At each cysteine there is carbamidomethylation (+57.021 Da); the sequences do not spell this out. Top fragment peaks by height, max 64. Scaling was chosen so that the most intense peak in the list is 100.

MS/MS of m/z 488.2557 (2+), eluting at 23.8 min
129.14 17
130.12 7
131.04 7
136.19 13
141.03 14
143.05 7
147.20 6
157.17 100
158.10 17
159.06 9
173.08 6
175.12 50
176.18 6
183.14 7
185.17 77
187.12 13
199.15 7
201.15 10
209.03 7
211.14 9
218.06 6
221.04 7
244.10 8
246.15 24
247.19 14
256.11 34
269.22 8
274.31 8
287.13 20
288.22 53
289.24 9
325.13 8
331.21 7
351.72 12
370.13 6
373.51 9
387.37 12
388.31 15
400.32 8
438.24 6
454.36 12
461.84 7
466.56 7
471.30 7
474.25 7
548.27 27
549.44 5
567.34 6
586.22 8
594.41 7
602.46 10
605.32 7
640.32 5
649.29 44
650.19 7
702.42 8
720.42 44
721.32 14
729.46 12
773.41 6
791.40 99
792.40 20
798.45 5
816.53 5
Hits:
1. ALAATCGGVR (prob. 99%)
PTMs: only the fixed ones; Elemental formula: C39H70N14O13S; Share of listed intensity explained: 55%; Cleavages seen: 8 of 9; Taxon: Mycolicibacterium smegmatis; Measured neutral mass: 974.497 Da; Order not fixed by the main ion series: A1-L2
Peak identities:
129.14 17 unassigned
130.12 7 unassigned
131.04 7 unassigned
136.19 13 unassigned
141.03 14 unassigned
143.05 7 unassigned
147.20 6 unassigned
157.17 100 a(2)
158.10 17 unassigned
159.06 9 unassigned
173.08 6 unassigned
175.12 50 y(1)
176.18 6 unassigned
183.14 7 unassigned
185.17 77 b(2)
187.12 13 unassigned
199.15 7 unassigned
201.15 10 unassigned
209.03 7 unassigned
211.14 9 unassigned
218.06 6 unassigned
221.04 7 unassigned
244.10 8 unassigned
246.15 24 unassigned
247.19 14 unassigned
256.11 34 b(3)
269.22 8 unassigned
274.31 8 y(2)
287.13 20 unassigned
288.22 53 unassigned
289.24 9 unassigned
325.13 8 y(6)++
331.21 7 y(3)
351.72 12 unassigned
370.13 6 y(4)-H2O
373.51 9 unassigned
387.37 12 y(8)-H2O++
388.31 15 y(4)
400.32 8 unassigned
438.24 6 unassigned
454.36 12 unassigned
461.84 7 unassigned
466.56 7 unassigned
471.30 7 unassigned
474.25 7 unassigned
548.27 27 y(5)
549.44 5 y(5) iso1
567.34 6 unassigned
586.22 8 unassigned
594.41 7 unassigned
602.46 10 unassigned
605.32 7 unassigned
640.32 5 unassigned
649.29 44 y(6)
650.19 7 y(6) iso1
702.42 8 unassigned
720.42 44 y(7)
721.32 14 y(7) iso1
729.46 12 unassigned
773.41 6 unassigned
791.40 99 y(8)
792.40 20 y(8) iso1
798.45 5 unassigned
816.53 5 unassigned

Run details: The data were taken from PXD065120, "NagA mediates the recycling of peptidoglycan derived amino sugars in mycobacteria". Derived from Mycolicibacterium smegmatis. Sample conditions: material: whole cells; medium: Middlebrook 7H9; time: mid-exponential phase (OD600 0.8); genotype: nagA deletion mutant. The digest was prepared with trypsin. Acquisition instrument: Orbitrap Fusion. Fragment m/z values are accurate only to about 0.5.